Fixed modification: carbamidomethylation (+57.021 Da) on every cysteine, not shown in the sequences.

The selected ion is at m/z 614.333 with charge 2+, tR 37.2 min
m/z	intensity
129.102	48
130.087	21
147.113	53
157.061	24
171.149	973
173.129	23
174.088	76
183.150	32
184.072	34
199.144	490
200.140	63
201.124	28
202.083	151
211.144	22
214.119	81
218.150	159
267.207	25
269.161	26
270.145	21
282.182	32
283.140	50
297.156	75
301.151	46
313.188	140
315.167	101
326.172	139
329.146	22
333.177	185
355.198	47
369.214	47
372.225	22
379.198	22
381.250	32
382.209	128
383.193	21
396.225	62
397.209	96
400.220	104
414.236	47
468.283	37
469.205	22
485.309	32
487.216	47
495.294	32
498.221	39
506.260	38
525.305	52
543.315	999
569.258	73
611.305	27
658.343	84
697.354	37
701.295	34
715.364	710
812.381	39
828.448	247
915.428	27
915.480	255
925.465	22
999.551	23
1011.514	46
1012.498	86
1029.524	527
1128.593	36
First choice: VVNSLGDPIDAK 99%
Theoretical neutral mass: 1226.6507 Da | Matched intensity: 88% | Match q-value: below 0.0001 | Protein: ATP synthase subunit alpha (atpA, A0AA86AK57) | Position in protein: 109-120 | Organism: Sulfurospirillum multivorans | Observed mass: 1226.651 Da | Order taken from the database: P8-I9
Identified fragments: 129.102 y1-H2O, 130.087 y1-NH3, 147.113 y1, 171.149 a2, 174.088 int NS-CO, 183.150 int PI-CO, 184.072 int NS-H2O, 199.144 b2, 200.140 y2-H2O, 201.124 y2-NH3, 202.083 int NS, 211.144 int PI, 214.119 int VN, 218.150 y2, 283.140 int VNS-H2O, 301.151 int VNS, 313.188 b3, 315.167 y3-H2O, 326.172 int DPI, 333.177 y3, 372.225 a4, 382.209 b4-H2O, 383.193 b4-NH3, 397.209 int PIDA, 400.220 b4, 414.236 int VNSL, 495.294 b5-H2O, 506.260 y10-H2O++, 525.305 y5-H2O, 543.315 y5, 658.343 y6, 697.354 y7-H2O, 715.364 y7, 828.448 y8, 915.480 y9, 1011.514 y10-H2O, 1012.498 y10-NH3, 1029.524 y10, 1128.593 y11

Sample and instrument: Species in the dataset: Sulfurospirillum multivorans and Sulfurospirillum cavolei NBRC 109482. Digestion enzyme: trypsin. The peptide ions were fragmented by HCD; the mass spectrometer was Orbitrap Fusion.